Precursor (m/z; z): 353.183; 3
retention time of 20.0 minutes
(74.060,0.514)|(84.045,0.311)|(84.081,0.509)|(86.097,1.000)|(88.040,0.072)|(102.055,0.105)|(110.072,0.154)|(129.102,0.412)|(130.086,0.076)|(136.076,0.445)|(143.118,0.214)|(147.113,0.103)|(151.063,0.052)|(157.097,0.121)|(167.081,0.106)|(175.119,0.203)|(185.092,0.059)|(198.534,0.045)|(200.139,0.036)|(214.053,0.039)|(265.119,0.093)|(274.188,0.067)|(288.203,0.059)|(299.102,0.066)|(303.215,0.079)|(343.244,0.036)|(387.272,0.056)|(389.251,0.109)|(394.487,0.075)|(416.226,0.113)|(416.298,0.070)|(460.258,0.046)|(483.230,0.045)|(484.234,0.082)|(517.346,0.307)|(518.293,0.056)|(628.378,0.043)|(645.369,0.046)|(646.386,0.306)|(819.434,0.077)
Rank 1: TM[Oxidation]YETLRK (prob. 0.95)
Modified residues: oxidation on M2
Molecular formula: C45H76N12O15S
Calculated mass: 1056.5274 Da
Explained intensity: 68%
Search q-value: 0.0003
Protein match: Tropomyosin-1 (A0A5K4FBW8)
Position in protein: 229-236
Observed mass: 1056.527 Da
Order not fixed by the main ion series: T1-Y3
Peak labels:
86.10,imm(L/I)
74.06,y1++
84.08,imm(K-NH3)
136.08,imm(Y)
129.10,y1-H2O+
84.05,imm(E-H2O)
517.35,y4+
646.39,y5+
102.06,imm(E)
147.11,y1+
303.22,y2+
130.09,y1-NH3+
416.30,y3+
185.09,b2-CH4SO+
628.38,y5-H2O+
200.14,y3-NH3++

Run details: The sample material stems from Schistosoma mansoni. Recorded for this sample: material: esophageal fragment; time: adult, 45 days after mouse infection. The enzyme used for digestion was trypsin.